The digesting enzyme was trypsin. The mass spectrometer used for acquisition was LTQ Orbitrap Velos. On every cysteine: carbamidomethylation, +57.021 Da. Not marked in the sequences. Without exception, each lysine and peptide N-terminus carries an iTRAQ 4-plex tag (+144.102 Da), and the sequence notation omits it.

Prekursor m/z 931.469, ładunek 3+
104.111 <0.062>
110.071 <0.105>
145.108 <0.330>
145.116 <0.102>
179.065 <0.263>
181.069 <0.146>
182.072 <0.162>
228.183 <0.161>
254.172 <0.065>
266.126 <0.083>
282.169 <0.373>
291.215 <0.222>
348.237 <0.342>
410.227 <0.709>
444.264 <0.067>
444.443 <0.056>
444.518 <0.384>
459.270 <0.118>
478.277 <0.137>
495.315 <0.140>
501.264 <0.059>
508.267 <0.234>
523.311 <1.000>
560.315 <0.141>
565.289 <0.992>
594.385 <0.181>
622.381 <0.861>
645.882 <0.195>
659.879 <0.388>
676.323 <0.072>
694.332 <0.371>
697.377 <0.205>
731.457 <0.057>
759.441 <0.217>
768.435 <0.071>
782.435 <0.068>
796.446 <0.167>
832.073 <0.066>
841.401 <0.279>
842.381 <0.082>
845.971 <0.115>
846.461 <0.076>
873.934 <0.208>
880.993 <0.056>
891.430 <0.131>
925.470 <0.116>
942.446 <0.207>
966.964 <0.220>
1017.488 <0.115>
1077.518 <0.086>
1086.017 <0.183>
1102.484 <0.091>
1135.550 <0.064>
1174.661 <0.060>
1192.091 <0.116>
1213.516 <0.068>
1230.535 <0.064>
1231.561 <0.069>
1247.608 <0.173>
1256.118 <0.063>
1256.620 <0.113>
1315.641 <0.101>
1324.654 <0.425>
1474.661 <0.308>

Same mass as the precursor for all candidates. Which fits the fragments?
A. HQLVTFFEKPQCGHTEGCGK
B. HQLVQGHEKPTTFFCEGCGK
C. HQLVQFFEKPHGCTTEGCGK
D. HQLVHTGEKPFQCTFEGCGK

D fits best. Matched b and y ion counts: 13 for A, 13 for B, 13 for C and 24 for D.

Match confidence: near certain
Annotation: 110.071 [H immonium]; 145.108 [whole tag]; 254.172 [a1]; 282.169 [b1]; 291.215 [y1]; 348.237 [y2]; 410.227 [b2]; 459.270 [internal GEK]; 478.277 [internal QLVH]; 495.315 [a3]; 508.267 [y3]; 523.311 [b3]; 560.315 [internal TGEK]; 565.289 [y4]; 594.385 [a4]; 622.381 [b4]; 659.879 [b9²⁺]; 676.323 [y5-H2O]; 694.332 [y5]; 759.441 [b5]; 841.401 [y6]; 845.971 [b12²⁺]; 873.934 [y12²⁺]; 925.470 [prec-H2O³⁺]; 942.446 [y7]; 966.964 [y14²⁺]; 1017.488 [y15²⁺]; 1086.017 [y16²⁺]; 1102.484 [y8]; 1135.550 [y17²⁺]; 1192.091 [y18²⁺]; 1213.516 [y9-NH3]; 1230.535 [y9]; 1247.608 [y19-NH3²⁺]; 1256.118 [y19²⁺]; 1256.620 [y19²⁺ 13C]; 1474.661 [y11]